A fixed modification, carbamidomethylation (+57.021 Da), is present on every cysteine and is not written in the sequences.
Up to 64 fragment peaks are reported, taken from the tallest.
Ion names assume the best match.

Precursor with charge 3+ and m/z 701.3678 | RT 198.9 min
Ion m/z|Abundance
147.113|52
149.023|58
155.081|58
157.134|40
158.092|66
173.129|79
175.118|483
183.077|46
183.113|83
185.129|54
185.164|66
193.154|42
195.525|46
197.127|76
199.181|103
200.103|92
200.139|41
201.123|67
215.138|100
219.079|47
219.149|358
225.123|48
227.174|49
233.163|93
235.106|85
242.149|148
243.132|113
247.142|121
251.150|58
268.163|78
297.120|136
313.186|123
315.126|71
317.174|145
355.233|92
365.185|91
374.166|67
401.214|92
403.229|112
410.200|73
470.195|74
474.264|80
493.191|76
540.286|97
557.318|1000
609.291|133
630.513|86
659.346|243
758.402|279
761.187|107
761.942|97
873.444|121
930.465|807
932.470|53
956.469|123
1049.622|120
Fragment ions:
y1: 175.118
y3: 403.229
y4: 474.264
y6: 659.346
y7: 758.402
y8: 873.444
y9: 930.465
b3: 315.126
y1-NH3: 158.092
b2-H2O: 183.077
b3-H2O: 297.120
b4-H2O: 410.200
b6-H2O: 609.291
internal-LQA: 313.186
ID: EANLQALIATFGDVNAAIDR, 90%
Chemical formula: C91H148N26O31; Calculated mass: 2101.0804 Da; Precursor mass error: +0.6 ppm; Bond coverage: 8 of 19; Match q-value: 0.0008; Protein match: Ubiquilin 1,2, putative (G4M0X2); Species: Schistosoma mansoni; Residues whose order the peaks leave open: E1-N3, L4-F11, N15-A16, I18-D19

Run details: Derived from Schistosoma mansoni. Conditions of this sample: material: male head; time: adult, 45 days after mouse infection; sex: male. enzyme=trypsin.